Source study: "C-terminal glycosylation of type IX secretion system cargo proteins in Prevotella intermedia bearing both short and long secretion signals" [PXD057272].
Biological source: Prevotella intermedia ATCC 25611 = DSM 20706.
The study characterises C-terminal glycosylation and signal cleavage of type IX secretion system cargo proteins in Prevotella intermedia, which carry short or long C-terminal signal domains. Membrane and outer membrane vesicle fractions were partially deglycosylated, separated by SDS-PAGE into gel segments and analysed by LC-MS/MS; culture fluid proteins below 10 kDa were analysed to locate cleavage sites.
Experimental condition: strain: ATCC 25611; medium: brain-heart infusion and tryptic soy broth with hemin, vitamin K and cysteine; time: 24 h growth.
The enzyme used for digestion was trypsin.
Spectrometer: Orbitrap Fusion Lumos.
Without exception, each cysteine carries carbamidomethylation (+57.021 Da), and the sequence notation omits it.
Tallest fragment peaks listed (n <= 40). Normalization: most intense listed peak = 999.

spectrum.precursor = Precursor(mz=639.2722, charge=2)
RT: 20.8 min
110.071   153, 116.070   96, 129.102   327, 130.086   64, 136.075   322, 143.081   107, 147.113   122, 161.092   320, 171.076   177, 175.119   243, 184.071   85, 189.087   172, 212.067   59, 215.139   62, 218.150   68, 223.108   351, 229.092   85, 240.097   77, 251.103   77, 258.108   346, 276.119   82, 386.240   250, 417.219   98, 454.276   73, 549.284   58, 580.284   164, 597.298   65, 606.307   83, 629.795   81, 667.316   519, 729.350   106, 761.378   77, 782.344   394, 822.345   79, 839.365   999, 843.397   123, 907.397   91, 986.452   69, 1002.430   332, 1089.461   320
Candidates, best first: {"TSSYGN[Deamidated]SYQNR": 0.99}
Elemental formula: C52H76N16O22
Bond coverage: 8 of 10
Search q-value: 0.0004
Observed mass: 1276.530 Da
Assigned peaks:
ion	m/z
immonium Y	136.08
a2	161.09
b2-18	171.08
y1	175.12
b2	189.09
internal SY-28	223.11
internal SY	251.10
b3-18	258.11
b3	276.12
y3	417.22
y4	580.28
y5	667.32
y6	782.34
y7-17	822.35
y7	839.37
y8	1002.43
y9	1089.46